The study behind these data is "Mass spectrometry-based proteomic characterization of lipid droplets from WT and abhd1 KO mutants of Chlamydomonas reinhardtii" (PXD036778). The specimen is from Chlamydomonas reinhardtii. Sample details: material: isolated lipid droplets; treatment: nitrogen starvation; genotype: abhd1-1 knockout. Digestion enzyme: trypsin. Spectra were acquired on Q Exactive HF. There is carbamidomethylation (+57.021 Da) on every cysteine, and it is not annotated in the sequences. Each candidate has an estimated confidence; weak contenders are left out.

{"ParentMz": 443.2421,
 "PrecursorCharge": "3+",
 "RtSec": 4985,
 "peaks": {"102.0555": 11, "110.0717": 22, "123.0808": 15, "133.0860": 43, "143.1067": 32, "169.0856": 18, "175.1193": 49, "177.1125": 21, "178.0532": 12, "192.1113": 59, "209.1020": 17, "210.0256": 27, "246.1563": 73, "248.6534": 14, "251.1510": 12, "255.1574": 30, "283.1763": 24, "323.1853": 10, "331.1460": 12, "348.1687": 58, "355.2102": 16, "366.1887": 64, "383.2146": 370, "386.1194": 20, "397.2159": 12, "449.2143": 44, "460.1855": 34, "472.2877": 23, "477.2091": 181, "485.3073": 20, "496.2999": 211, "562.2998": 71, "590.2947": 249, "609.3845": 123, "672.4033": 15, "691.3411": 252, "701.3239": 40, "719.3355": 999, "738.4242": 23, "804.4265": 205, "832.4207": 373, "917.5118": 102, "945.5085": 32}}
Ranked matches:
- (fo)-YRELELIHAR: high
Modifications: formylation on the N-terminus; Calculated monoisotopic mass: 1326.7044 Da; Explained intensity: 91%; Order not fixed by the main ion series: Y1-R2
Peaks accounted for: [(102.0555, "imm(E)"), (110.0717, "imm(H)"), (175.1193, "y1"), (192.1113, "y3^2+"), (209.1020, "internal HA"), (246.1563, "y2"), (248.6534, "y4^2+"), (251.1510, "internal IH"), (348.1687, "b2"), (366.1887, "y3-NH3"), (383.2146, "y3"), (449.2143, "a3"), (460.1855, "b3-NH3"), (477.2091, "b3"), (496.2999, "y4"), (562.2998, "a4"), (590.2947, "b4"), (609.3845, "y5"), (691.3411, "a5"), (701.3239, "b5-H2O"), (719.3355, "b5"), (738.4242, "y6"), (804.4265, "a6"), (832.4207, "b6"), (917.5118, "a7"), (945.5085, "b7")]